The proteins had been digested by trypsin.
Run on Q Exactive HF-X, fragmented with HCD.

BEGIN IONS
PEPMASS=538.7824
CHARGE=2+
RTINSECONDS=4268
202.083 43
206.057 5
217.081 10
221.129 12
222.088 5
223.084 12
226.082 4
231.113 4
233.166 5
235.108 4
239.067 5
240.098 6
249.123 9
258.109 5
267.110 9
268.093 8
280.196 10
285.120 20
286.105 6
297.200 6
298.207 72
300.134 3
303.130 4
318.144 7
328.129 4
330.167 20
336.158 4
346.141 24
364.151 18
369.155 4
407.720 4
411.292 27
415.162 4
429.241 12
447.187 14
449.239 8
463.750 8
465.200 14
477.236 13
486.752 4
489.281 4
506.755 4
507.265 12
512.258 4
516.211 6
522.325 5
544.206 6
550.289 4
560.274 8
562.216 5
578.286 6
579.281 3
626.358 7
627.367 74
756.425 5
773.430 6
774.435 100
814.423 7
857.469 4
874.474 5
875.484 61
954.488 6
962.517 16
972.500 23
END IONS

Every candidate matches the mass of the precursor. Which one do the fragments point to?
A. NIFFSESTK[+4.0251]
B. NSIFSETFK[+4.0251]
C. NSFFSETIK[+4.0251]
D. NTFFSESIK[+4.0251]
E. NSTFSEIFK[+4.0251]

The answer is E.

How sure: confident, 99%
What each peak is: {"202.083": "b2", "217.081": "internal SE", "221.129": "internal TF-CO", "231.113": "internal TF-H2O", "235.108": "internal FS", "249.123": "internal TF", "280.196": "y2-H2O", "285.120": "b3-H2O", "286.105": "b3-NH3", "298.207": "y2", "303.130": "b3", "318.144": "internal STF-H2O", "330.167": "internal SEI", "336.158": "internal STF", "346.141": "internal FSE-H2O", "364.151": "internal FSE", "411.292": "y3", "429.241": "y7-H2O^2+", "465.200": "internal TFSE", "477.236": "internal FSEI", "522.325": "y4-H2O", "627.367": "y5", "756.425": "y6-H2O", "774.435": "y6", "857.469": "y7-H2O", "875.484": "y7", "962.517": "y8"}